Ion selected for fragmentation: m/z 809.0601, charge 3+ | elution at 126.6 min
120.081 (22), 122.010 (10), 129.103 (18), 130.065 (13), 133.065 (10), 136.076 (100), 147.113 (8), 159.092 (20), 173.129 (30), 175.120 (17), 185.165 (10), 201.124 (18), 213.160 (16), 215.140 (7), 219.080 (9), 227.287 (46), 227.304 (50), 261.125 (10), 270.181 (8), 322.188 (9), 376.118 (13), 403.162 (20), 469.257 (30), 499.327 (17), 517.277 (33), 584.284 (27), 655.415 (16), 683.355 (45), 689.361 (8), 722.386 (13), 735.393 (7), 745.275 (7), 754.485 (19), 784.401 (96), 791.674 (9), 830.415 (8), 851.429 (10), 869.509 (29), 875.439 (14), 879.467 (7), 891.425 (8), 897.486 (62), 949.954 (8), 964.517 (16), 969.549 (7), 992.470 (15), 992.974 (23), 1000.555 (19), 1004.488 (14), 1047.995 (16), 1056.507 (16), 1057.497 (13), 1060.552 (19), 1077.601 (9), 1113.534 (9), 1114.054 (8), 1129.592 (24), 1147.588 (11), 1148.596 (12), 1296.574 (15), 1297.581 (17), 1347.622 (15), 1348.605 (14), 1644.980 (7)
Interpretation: KATLQLVDMEC[Methylthio]SYLTVDFFR
Confidence in the match: confident
Alternative assignments: none
Modified residues: methylthio (MMTS) blocking on C11; Molecular formula: C108H169N25O32S3; Precursor mass error: +2.4 ppm; Explained intensity: 59%; Bond coverage: 15 of 19; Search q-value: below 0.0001; Measured neutral mass: 2424.158 Da
Matched peaks:
120.081 22 imm. F
122.010 10 ?
129.103 18 ?
130.065 13 ?
133.065 10 ?
136.076 100 imm. Y
147.113 8 ?
159.092 20 ?
173.129 30 internal TV-CO
175.120 17 y1+
185.165 10 internal LV-CO
201.124 18 internal TV
213.160 16 internal LV
215.140 7 internal TL
219.080 9 ?
227.287 46 ?
227.304 50 ?
261.125 10 ?
270.181 8 ?
322.188 9 y2+
376.118 13 internal DME
403.162 20 ?
469.257 30 y3+
499.327 17 ?
517.277 33 ?
584.284 27 y4+
655.415 16 b6+
683.355 45 y5+
689.361 8 ?
722.386 13 ?
735.393 7 ?
745.275 7 ?
754.485 19 b7+
784.401 96 y6+
791.674 9 ?
830.415 8 ?
851.429 10 ?
869.509 29 b8+
875.439 14 ?
879.467 7 y7-H2O+
891.425 8 ?
897.486 62 y7+
949.954 8 ?
964.517 16 ?
969.549 7 ?
992.470 15 ?
992.974 23 ?
1000.555 19 b9+
1004.488 14 ?
1047.995 16 ?
1056.507 16 ?
1057.497 13 ?
1060.552 19 y8+
1077.601 9 ?
1113.534 9 y18++
1114.054 8 ?
1129.592 24 b10+
1147.588 11 y9+
1148.596 12 y9+ iso1
1296.574 15 y10+
1297.581 17 y10+ iso1
1347.622 15 b12-H2O+
1348.605 14 b12-NH3+
1644.980 7 ?

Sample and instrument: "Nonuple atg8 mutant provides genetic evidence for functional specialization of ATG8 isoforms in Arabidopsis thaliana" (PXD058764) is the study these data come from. The analysed material came from Arabidopsis thaliana. Sample details: strain: Col-0; material: seedlings, 7-day-old; extract: streptavidin pull-down of biotinylated proteins, on-bead trypsin digest. For digestion, trypsin was used. The mass spectrometer used was Orbitrap Exploris 480, with HCD as the fragmentation method.